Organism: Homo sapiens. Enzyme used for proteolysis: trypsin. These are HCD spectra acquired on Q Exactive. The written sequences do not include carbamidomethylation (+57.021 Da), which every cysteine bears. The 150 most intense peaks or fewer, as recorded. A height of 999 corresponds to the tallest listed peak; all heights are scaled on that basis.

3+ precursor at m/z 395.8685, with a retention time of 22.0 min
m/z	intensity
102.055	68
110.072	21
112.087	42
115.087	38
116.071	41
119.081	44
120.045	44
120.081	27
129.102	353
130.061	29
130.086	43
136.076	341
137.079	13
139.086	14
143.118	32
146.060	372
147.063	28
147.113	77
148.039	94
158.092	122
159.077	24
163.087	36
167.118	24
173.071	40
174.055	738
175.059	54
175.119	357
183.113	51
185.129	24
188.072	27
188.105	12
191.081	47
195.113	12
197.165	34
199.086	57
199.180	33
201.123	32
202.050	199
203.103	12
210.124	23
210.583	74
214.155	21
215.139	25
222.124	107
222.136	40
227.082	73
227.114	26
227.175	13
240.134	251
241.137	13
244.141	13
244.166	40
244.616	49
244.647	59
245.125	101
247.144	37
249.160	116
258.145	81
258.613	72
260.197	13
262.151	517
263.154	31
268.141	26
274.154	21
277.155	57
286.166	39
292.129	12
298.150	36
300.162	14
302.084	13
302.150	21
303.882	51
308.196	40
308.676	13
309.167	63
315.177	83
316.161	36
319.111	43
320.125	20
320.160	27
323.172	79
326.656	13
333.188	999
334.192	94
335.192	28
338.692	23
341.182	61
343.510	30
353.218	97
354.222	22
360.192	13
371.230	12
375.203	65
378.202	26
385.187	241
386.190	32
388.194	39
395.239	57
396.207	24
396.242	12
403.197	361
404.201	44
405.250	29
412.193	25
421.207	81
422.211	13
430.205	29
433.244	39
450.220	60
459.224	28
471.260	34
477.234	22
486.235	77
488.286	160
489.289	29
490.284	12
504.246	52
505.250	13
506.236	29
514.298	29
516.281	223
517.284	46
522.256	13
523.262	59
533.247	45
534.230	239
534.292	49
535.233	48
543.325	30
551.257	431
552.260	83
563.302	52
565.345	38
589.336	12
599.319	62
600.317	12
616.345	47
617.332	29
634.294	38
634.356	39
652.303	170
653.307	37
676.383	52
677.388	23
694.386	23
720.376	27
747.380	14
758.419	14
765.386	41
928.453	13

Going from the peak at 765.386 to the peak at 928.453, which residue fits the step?
Measured gap 163.067 versus residue mass 163.063: a match to tyrosine (Y).

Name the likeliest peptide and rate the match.
EKYLTW[+31.9898]ASR
P(correct): 90%

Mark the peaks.
102.055 a1, 112.087 imm. R-NH3, 136.076 imm. Y, 137.079 imm. Y isotope, 158.092 y1-NH3, 159.077 internal AS, 175.119 y1, 215.139 internal LT, 240.134 b2-H2O, 241.137 b2-H2O isotope, 244.141 y2-H2O, 245.125 y2-NH3, 249.160 internal YL-CO, 258.145 b2, 262.151 y2, 263.154 y2 isotope, 277.155 internal YL, 292.129 internal TW[+31.9898]-CO, 309.167 b5-H2O²⁺, 315.177 y3-H2O, 316.161 y3-NH3, 320.125 internal TW[+31.9898], 326.656 y5²⁺, 333.188 y3, 334.192 y3 isotope, 335.192 y3 2nd isotope, 360.192 internal YLT-H2O, 378.202 internal YLT, 403.197 b3-H2O, 404.201 b3-H2O isotope, 405.250 internal KYL, 421.207 b3, 422.211 b3 isotope, 504.246 internal LTW[+31.9898]A, 505.250 internal LTW[+31.9898]A isotope, 516.281 b4-H2O, 517.284 b4-H2O isotope, 533.247 y4-H2O, 534.230 y4-NH3, 534.292 b4, 535.233 y4-NH3 isotope, 551.257 y4, 552.260 y4 isotope, 617.332 b5-H2O, 634.294 y5-H2O, 652.303 y5, 653.307 y5 isotope, 747.380 y6-H2O, 765.386 y6, 928.453 y7

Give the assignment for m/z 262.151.
m/z 262.151 is identified as y2, representing the last 2 residues (SR), charge 1+.

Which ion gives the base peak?
Assignment for m/z 333.188: y3, i.e. the last 3 residues (ASR), charge 1+.

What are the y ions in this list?
y1, y2, y3, y4, y5, y6 and y7.